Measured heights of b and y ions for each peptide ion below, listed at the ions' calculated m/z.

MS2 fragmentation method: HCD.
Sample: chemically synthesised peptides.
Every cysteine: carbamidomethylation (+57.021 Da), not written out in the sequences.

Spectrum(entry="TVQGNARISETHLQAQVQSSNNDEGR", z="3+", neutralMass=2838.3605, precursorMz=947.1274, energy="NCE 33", peak_list=[
    (175.119, 32, "y1"),
    (232.140, 37, "y2"),
    (361.183, 76, "y3"),
    (647.829, 67, "b12(2+)"),
    (704.371, 50, "b13(2+)"),
    (768.400, 86, "b14(2+)"),
    (791.328, 32, "y7"),
    (803.918, 45, "b15(2+)"),
    (867.948, 44, "b16(2+)"),
    (878.360, 54, "y8"),
    (1006.418, 88, "y9"),
    (1056.543, 58, "b10"),
    (1105.487, 78, "y10"),
    (1157.591, 100, "b11"),
    (1233.545, 54, "y11"),
    (1294.650, 42, "b12"),
    (1304.583, 84, "y12"),
    (1304.621, 84, "b24(2+)"),
    (1407.734, 21, "b13"),
    (1432.641, 40, "y13"),
    (1545.725, 27, "y14")
])

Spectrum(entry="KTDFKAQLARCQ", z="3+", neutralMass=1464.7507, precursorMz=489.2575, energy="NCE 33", peak_list=[
    (147.076, 100, "y1"),
    (173.092, 3, "b3(2+)"),
    (307.107, 3, "y2"),
    (345.177, 4, "b3"),
    (463.208, 4, "y3"),
    (487.764, 9, "y8(2+)"),
    (492.245, 6, "b4"),
    (534.245, 22, "y4"),
    (561.298, 18, "y9(2+)"),
    (618.811, 14, "y10(2+)"),
    (620.340, 7, "b5"),
    (647.329, 23, "y5"),
    (660.348, 33, "b11(2+)"),
    (669.335, 37, "y11(2+)"),
    (775.388, 14, "y6"),
    (846.425, 24, "y7"),
    (974.520, 4, "y8")
])

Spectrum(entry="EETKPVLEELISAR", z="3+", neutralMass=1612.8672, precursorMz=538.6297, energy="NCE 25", peak_list=[
    (175.119, 4, "y1"),
    (223.640, 8, "y4(2+)"),
    (246.156, 8, "y2"),
    (259.092, 12, "b2"),
    (280.182, 8, "y5(2+)"),
    (333.188, 73, "y3"),
    (344.703, 2, "y6(2+)"),
    (360.140, 1, "b3"),
    (399.224, 1, "b7(2+)"),
    (409.224, 2, "y7(2+)"),
    (446.272, 100, "y4"),
    (463.745, 2, "b8(2+)"),
    (465.766, 1, "y8(2+)"),
    (488.235, 1, "b4"),
    (528.266, 9, "b9(2+)"),
    (559.356, 46, "y5"),
    (563.827, 7, "y10(2+)"),
    (584.808, 2, "b10(2+)"),
    (627.874, 3, "y11(2+)"),
    (641.350, 1, "b11(2+)"),
    (678.398, 12, "y12(2+)"),
    (684.356, 3, "b6"),
    (684.866, 1, "b12(2+)"),
    (688.399, 39, "y6"),
    (742.920, 2, "y13(2+)"),
    (797.440, 6, "b7"),
    (817.441, 17, "y7"),
    (926.483, 3, "b8"),
    (930.525, 2, "y8"),
    (1029.594, 1, "y9"),
    (1055.526, 11, "b9"),
    (1126.647, 3, "y10"),
    (1168.610, 3, "b10")
])

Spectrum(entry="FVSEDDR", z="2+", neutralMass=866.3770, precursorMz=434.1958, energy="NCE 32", peak_list=[
    (175.119, 21, "y1"),
    (247.144, 7, "b2"),
    (290.146, 41, "y2"),
    (311.127, 1, "y5(2+)"),
    (334.176, 1, "b3"),
    (405.173, 9, "y3"),
    (534.215, 5, "y4"),
    (621.247, 100, "y5"),
    (720.316, 14, "y6")
])

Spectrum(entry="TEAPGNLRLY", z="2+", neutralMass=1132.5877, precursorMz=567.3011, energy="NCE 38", peak_list=[
    (182.081, 3, "y1"),
    (231.098, 86, "b2"),
    (295.165, 1, "y2"),
    (302.135, 9, "b3"),
    (416.737, 48, "y7(2+)"),
    (451.266, 5, "y3"),
    (452.256, 3, "y8(2+)"),
    (564.350, 7, "y4"),
    (678.393, 12, "y5"),
    (735.415, 52, "y6"),
    (832.468, 100, "y7"),
    (839.437, 1, "b8"),
    (903.505, 38, "y8"),
    (1032.547, 2, "y9")
])

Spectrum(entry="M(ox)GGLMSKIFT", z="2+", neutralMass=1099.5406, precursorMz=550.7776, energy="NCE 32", peak_list=[
    (120.066, 40, "y1"),
    (205.064, 100, "b2"),
    (262.086, 66, "b3"),
    (267.134, 76, "y2"),
    (361.172, 8, "b7(2+)"),
    (375.170, 41, "b4"),
    (380.218, 2, "y3"),
    (417.714, 3, "b8(2+)"),
    (491.248, 3, "b9(2+)"),
    (506.210, 26, "b5"),
    (508.313, 13, "y4"),
    (593.242, 16, "b6"),
    (595.345, 35, "y5"),
    (721.337, 42, "b7"),
    (726.385, 31, "y6"),
    (834.421, 68, "b8"),
    (839.470, 7, "y7"),
    (896.491, 6, "y8"),
    (953.512, 10, "y9"),
    (981.490, 10, "b9")
])

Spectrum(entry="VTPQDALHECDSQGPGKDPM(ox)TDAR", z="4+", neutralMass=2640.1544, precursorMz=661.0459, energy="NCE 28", peak_list=[
    (175.119, 1, "y1"),
    (201.123, 28, "b2"),
    (246.156, 21, "y2"),
    (353.663, 5, "y6(2+)"),
    (411.177, 1, "y7(2+)"),
    (552.261, 7, "y10(2+)"),
    (580.772, 7, "y11(2+)"),
    (639.600, 1, "y17(3+)"),
    (644.801, 2, "y12(2+)"),
    (688.317, 7, "y13(2+)"),
    (700.974, 2, "y19(3+)"),
    (706.319, 11, "y6"),
    (727.318, 2, "b20(3+)"),
    (739.316, 9, "y20(3+)"),
    (745.831, 2, "y14(2+)"),
    (782.002, 8, "y21(3+)"),
    (814.353, 100, "y22(3+)"),
    (821.346, 3, "y7"),
    (825.846, 3, "y15(2+)"),
    (848.036, 4, "y23(3+)"),
    (890.367, 4, "y16(2+)"),
    (958.897, 4, "y17(2+)"),
    (1015.439, 2, "y18(2+)"),
    (1050.957, 1, "y19(2+)"),
    (1108.471, 2, "y20(2+)")
])

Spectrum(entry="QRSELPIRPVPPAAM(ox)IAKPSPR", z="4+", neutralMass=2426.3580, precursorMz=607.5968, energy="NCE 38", peak_list=[
    (175.119, 16, "y1"),
    (228.632, 4, "y4(2+)"),
    (272.172, 8, "y2"),
    (285.167, 2, "b2"),
    (292.679, 4, "y5(2+)"),
    (356.193, 2, "b6(2+)"),
    (359.204, 4, "y3"),
    (384.740, 3, "y7(2+)"),
    (425.251, 6, "b11(3+)"),
    (456.257, 100, "y4"),
    (458.258, 6, "y8(2+)"),
    (490.785, 5, "b8(2+)"),
    (493.776, 2, "y9(2+)"),
    (501.242, 8, "b4"),
    (577.821, 3, "y11(2+)"),
    (584.352, 36, "y5"),
    (588.846, 72, "b10(2+)"),
    (614.326, 7, "b5"),
    (626.348, 7, "y12(2+)"),
    (655.389, 52, "y6"),
    (721.417, 48, "b13(2+)"),
    (756.936, 69, "b14(2+)"),
    (768.473, 17, "y7"),
    (830.454, 23, "b15(2+)"),
    (886.996, 13, "b16(2+)"),
    (922.514, 7, "b17(2+)")
])